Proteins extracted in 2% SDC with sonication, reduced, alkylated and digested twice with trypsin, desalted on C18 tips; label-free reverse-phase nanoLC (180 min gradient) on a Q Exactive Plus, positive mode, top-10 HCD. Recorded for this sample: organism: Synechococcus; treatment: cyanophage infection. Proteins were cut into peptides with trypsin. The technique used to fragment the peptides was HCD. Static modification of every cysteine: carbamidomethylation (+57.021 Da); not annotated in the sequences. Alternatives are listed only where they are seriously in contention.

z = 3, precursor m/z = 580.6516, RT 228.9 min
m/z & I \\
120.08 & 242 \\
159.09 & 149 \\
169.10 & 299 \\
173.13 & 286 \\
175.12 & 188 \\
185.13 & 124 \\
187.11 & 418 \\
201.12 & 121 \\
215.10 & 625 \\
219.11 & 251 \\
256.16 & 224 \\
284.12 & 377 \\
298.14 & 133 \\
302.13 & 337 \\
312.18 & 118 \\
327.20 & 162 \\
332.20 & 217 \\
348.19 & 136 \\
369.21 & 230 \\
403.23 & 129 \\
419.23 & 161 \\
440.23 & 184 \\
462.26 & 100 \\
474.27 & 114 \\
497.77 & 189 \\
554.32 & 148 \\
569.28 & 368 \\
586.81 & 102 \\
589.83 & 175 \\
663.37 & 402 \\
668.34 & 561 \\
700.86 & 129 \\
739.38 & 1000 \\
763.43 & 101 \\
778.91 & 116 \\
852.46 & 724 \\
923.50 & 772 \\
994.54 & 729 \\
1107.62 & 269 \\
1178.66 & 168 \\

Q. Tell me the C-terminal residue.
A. R, that is, arginine.

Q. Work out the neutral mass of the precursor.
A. With 1.00728 as the proton mass, (m/z − 1.00728) × 3 = 1738.933 Da.

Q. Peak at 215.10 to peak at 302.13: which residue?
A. Gap: 87.03 | Match: serine (S) | Residue mass: 87.03

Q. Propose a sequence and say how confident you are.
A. VDSIFALAALAVEQHR (confident, 99%)

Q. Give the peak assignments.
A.
120.08  immonium F
173.13  internal-SI-CO
175.12  y1
185.13  internal-AL
187.11  a2
201.12  internal-SI
215.10  b2
219.11  internal-FA
256.16  internal-ALA
284.12  b3-H2O
302.13  b3
312.18  y2
327.20  internal-ALAA
332.20  internal-IFA
348.19  internal-SIF
403.23  internal-FALA
419.23  internal-SIFA
440.23  y3
462.26  y8(2+)
497.77  y9(2+)
554.32  y10(2+)
569.28  y4
589.83  y11(2+)
663.37  y12(2+)
668.34  y5
739.38  y6
763.43  y14(2+)
852.46  y7
923.50  y8
994.54  y9
1107.62  y10
1178.66  y11

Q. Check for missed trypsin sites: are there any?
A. No site was missed.